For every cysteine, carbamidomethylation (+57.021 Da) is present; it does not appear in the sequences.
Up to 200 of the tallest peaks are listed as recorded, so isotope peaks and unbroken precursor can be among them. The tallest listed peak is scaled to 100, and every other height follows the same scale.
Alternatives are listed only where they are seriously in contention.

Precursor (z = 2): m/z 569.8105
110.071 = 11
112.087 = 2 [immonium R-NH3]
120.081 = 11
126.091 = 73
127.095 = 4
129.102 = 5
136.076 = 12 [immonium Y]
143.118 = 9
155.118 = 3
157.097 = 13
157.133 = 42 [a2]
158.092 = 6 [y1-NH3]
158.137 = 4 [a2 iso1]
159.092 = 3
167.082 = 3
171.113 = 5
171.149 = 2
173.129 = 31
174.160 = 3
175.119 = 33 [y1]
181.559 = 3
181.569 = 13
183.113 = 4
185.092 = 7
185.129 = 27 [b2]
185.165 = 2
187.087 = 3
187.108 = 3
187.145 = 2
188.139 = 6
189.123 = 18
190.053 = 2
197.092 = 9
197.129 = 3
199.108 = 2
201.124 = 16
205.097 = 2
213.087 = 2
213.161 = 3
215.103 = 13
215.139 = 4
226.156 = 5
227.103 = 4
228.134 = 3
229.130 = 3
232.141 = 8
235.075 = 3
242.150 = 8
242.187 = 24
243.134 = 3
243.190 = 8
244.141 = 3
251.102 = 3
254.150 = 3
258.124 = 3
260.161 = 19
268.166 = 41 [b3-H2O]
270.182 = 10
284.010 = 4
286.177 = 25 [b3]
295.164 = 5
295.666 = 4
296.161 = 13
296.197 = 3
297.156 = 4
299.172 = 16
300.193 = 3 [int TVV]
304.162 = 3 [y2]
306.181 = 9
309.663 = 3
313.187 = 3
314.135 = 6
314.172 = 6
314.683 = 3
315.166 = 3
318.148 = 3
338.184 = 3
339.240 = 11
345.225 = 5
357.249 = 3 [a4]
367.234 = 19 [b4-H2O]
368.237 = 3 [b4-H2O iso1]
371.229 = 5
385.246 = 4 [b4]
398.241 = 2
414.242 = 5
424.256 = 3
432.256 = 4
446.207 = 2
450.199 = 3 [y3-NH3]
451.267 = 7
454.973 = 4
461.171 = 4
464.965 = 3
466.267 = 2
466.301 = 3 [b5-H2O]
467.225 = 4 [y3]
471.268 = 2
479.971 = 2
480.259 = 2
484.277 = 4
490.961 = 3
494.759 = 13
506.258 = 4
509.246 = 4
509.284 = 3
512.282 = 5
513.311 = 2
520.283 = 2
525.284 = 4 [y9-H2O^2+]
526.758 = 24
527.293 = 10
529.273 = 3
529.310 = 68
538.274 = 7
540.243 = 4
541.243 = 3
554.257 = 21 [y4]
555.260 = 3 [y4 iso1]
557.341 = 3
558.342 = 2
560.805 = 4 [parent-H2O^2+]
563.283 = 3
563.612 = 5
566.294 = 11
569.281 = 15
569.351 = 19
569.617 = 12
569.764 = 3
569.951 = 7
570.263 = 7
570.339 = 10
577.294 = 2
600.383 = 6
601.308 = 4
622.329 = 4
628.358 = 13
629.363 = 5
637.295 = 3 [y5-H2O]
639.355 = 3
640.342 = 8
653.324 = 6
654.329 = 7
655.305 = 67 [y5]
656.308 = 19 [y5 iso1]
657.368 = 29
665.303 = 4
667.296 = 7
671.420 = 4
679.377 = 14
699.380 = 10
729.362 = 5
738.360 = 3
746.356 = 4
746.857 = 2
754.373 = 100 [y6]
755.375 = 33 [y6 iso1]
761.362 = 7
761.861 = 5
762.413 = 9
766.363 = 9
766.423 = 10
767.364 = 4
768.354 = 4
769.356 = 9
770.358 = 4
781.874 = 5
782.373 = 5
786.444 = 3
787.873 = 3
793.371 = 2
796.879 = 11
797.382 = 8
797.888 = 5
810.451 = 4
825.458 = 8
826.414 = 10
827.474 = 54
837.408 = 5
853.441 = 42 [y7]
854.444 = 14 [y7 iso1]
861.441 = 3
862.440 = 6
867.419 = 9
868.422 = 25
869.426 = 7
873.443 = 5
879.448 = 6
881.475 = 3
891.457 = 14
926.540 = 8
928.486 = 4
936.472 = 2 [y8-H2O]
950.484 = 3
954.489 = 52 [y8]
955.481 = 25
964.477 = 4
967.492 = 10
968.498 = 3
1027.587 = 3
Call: ALTVVTSYER 99%
Matched intensity: 32%; Bonds covered: 8 of 9; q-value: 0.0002; Protein: Protein BNI1 (BNI1, P41832); Species: Saccharomyces cerevisiae; Neutral mass: 1137.606 Da; Order not shown by the fragments: A1-L2

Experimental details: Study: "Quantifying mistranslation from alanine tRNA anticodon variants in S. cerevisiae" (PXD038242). The sample was obtained from Saccharomyces cerevisiae. The study measures how much alanine is wrongly incorporated into yeast proteins when cells express one of 57 alanine tRNAs with altered anticodons. Each strain carries a single-copy plasmid with one tRNA variant under doxycycline induction, and the proteome is analysed by LC-MS/MS to detect substitutions of the codon-specified amino acid by alanine. Sample conditions: material: cells; medium: medium lacking leucine and uracil. Proteolysis was carried out with trypsin. Run on Orbitrap Eclipse, fragmented with HCD.